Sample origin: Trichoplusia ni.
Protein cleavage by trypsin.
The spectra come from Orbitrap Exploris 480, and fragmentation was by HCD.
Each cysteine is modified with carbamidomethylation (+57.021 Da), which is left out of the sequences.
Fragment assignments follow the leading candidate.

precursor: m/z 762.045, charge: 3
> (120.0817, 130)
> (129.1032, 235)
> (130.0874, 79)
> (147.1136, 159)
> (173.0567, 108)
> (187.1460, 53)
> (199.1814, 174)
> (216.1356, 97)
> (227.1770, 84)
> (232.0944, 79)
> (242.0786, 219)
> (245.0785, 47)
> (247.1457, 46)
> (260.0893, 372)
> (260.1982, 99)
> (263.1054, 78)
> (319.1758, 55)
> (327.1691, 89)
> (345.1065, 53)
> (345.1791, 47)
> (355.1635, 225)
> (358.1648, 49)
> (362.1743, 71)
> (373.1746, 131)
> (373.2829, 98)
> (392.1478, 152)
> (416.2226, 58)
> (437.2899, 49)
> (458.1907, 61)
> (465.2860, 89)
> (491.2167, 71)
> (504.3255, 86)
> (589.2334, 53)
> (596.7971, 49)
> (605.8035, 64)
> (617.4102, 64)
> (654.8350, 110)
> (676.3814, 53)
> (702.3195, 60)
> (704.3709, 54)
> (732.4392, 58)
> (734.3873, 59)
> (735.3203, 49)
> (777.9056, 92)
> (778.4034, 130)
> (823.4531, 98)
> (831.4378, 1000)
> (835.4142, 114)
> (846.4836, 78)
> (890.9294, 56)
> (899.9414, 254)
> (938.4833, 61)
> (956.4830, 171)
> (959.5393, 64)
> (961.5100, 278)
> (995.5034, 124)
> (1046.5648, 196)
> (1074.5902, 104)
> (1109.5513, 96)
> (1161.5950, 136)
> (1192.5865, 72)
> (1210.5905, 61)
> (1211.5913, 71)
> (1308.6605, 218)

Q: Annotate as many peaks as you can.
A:
ion	m/z
y3 +GSR	319.1758
y8	734.3873
y9 +P	831.4378
y9++	416.2226
y10 +K	959.5393
y11 +S	1046.5648
y12 +D	1161.5950
y13 +F	1308.6605
y13++	654.8350
y14++ +V	704.3709
y15++ +F	777.9056
y16++ +D	835.4142
y17++ +E	899.9414
y18++ +I	956.4830
b2 +DG	173.0567
b3 +S	260.0893
b4 +L	373.1746
y17-H2O++	890.9294
b3-H2O	242.0786
b4-H2O	355.1635
a3	232.0944
a4	345.1791
int. LI-CO	199.1814
int. SK	216.1356
int. LI	227.1770
int. ED	245.0785
int. FV	247.1457
int. DF	263.1054
int. IED	358.1648
int. DFV	362.1743
int. EDF	392.1478
int. EDFV	491.2167
Imm-F	120.0817
y15++ isotope	778.4034

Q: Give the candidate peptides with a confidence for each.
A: DGSLIEDFVFDSKPGSSAIGSR
Confidence: 90%
Next best: none found